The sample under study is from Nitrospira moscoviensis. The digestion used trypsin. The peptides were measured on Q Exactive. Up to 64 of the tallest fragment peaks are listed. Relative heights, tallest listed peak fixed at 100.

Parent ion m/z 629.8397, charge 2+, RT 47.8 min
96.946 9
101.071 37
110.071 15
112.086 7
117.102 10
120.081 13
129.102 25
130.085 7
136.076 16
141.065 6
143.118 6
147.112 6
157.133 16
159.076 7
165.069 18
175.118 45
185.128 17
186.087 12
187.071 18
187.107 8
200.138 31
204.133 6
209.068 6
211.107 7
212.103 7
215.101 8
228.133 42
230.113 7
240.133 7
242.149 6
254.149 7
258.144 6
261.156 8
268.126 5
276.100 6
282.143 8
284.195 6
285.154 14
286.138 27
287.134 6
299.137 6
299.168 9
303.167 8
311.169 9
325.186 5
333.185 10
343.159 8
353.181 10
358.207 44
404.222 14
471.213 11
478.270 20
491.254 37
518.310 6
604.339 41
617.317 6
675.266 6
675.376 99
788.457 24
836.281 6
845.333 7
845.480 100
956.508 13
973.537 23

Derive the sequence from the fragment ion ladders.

The precursor ion (m/z 629.8397, charge 2+) has a neutral mass of 1257.665 Da.

y fragments, read from the C-terminus, starting with one water and one proton (19.018):
y1 175.118: +156.100 = R
y3 333.185: +158.067 = possibly A + S, or G + T (order not shown)
y4 404.222: +71.037 = A
y5 491.254: +87.032 = S
y6 604.339: +113.085 = L/I
y7 675.376: +71.037 = A
y8 788.457: +113.081 = L/I
y9 845.480: +57.023 = G
y10 973.537: +128.057 = Q
What is left from the last y ion to MH+: 285.14 = possibly E + R, or V + W (order not shown)

b ions in order from the N-terminus, measured from a proton (1.007):
b(n) 187.071: +186.064 = possibly W, or A + D, or E + G (order not shown)
b(n) 286.138: +99.067 = V
b(n) 471.213: +185.075 = possibly A + N, or G + Q (order not shown)

Reading, N- to C-terminus: [186.064]VQGLALSA[158.067]R (unresolved stretches are given as masses). Mass does not tell L from I, so L stands for either.

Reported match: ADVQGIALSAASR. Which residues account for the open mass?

- AD: calculated 186.064, observed 186.064
- AS: calculated 158.069, observed 158.067
Whole peptide: calculated 1257.668 Da, measured 1257.665.

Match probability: 99%
Marked peaks:
  175.118 y(1)+
  333.185 y(3)+
  404.222 y(4)+
  491.254 y(5)+
  604.339 y(6)+
  675.376 y(7)+
  788.457 y(8)+
  845.480 y(9)+
  973.537 y(10)+
  187.071 b(2)+
  286.138 b(3)+
  471.213 b(5)+
  956.508 y(10)-NH3+
  478.270 y(10)-H2O++
  268.126 b(3)-H2O+
  159.076 a(2)+
  258.144 a(3)+
  157.133 int(IA-CO)
  185.128 int(IA)
  186.087 int(QG)
  187.107 int(DV-CO)
  200.138 int(VQ-CO)
  212.103 int(SAA-H2O)
  215.101 int(DV)
  228.133 int(VQ)
  230.113 int(SAA)
  242.149 int(GIA)
  285.154 int(VQG)
  299.168 int(QGI)
  343.159 int(DVQ)
  101.071 Imm-Q
  112.086 Imm-R-NH3